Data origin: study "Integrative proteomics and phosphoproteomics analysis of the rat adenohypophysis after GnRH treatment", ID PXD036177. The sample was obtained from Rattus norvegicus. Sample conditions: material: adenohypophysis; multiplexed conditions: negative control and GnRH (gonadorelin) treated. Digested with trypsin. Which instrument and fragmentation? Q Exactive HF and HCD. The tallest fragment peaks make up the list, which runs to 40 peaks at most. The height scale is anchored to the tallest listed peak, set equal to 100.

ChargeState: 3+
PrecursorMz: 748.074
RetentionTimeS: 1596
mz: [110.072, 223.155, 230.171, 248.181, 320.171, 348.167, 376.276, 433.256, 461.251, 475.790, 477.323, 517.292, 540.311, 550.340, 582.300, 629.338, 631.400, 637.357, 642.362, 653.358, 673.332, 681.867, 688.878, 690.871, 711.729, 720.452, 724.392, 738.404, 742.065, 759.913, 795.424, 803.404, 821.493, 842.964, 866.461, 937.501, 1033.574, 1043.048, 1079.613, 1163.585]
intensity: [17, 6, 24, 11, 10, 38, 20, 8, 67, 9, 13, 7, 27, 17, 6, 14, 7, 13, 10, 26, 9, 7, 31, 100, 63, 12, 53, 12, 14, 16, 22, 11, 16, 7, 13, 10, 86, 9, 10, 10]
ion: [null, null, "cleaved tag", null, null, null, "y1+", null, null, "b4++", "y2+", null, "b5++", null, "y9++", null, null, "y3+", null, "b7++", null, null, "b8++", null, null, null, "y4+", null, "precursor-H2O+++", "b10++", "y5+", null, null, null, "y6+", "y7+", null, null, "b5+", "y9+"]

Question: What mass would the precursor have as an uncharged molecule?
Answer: 2241.200 Da, obtained as 3 × (m/z − 1.00728).

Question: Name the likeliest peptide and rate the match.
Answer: [+229.1629]-K[+229.1629]FSEEPEAAASC[+57.0215]TK[+229.1629] - 99%

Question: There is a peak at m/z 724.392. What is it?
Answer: At m/z 724.392: y4+, corresponding to the last 4 residues (SCTK), charge 1+.

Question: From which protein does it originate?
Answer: Nucleolar protein 56 (Nop56, F7FCF9), residues 559 to 572; it is shared, with other genes numbering 1.

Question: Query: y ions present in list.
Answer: y1, y2, y3, y4, y5, y6, y7 and y9.